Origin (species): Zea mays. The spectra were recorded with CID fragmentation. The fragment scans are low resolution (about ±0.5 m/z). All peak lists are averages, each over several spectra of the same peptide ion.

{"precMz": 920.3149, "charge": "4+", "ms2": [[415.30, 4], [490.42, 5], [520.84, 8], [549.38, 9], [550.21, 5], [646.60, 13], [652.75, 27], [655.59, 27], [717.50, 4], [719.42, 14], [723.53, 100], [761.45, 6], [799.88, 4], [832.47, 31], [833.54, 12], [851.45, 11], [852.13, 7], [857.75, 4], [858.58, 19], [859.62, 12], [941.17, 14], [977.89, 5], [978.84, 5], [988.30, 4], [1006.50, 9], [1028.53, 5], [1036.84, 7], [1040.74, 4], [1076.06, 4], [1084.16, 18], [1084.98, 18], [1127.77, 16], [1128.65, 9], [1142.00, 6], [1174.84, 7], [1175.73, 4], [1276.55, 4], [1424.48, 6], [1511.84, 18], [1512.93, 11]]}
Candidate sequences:
* [TMT6plex]-QTIFLPVVGLVDPDK[TMT6plex]LK[TMT6plex]PGDLVGVNK[TMT6plex]	secure
Identified fragments:
* 490.42 = y2
* 646.60 = y4
* 719.42 = b4
* 723.53 = y14+++
* 832.47 = b5 or y17+++
* 851.45 = y18+++ or b17+++
* 858.58 = y6
* 859.62 = y6 13C
* 941.17 = b20+++
* 1028.53 = b7
* 1084.16 = y14++
* 1127.77 = y9 or b8
* 1142.00 = y15++
* 1511.84 = b12
* 1512.93 = b12 13C